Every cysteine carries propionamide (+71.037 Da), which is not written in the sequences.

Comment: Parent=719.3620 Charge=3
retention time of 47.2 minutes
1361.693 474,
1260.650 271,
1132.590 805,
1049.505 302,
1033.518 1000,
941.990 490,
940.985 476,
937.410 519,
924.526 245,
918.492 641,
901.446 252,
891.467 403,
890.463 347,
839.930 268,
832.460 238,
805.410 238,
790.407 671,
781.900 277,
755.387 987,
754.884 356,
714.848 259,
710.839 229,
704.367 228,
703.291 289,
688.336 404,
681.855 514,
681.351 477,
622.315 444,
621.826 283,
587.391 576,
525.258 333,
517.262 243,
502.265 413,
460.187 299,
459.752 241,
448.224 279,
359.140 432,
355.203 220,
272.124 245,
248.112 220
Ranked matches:
#1 TCTTVAFTQVN(+0.98)SEDKGALAK	99%
Mods: deamidation on N11 | Theoretical neutral mass: 2155.0467 Da | Mass error: +8.1 ppm | Intensity explained: 59% | Cleavages seen: 11 of 19 | Source protein: Large ribosomal subunit protein eL8 (RPL7A, P62424) | Taxon: Homo sapiens | Neutral mass: 2155.064 Da | Order not shown by the fragments: T1-C2, S12-D14, K15-K20
Ions assigned: 587.391: y6, 918.492: y9 +SED, 459.752: y9^2+, 1033.518: y10 +N(+0.98), 517.262: y10^2+, 1132.590: y11 +V, 1260.650: y12 +Q, 1361.693: y13 +T, 681.351: y13^2+, 754.884: y14^2+ +F, 790.407: y15^2+ +A, 839.930: y16^2+ +V, 890.463: y17^2+ +T, 940.985: y18^2+ +T, 621.826: y12-18^2+, 622.315: y12-17^2+, 781.900: y15-17^2+, 359.140: b3-18, 460.187: b4-18, 448.224: int(AFTQ), 681.855: y13^2+ M+1

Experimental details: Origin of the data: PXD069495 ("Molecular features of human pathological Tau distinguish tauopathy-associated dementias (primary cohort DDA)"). The biological source of the sample is Homo sapiens. Enzymatic digestion was performed using trypsin. Note that the instrument was timsTOF Pro.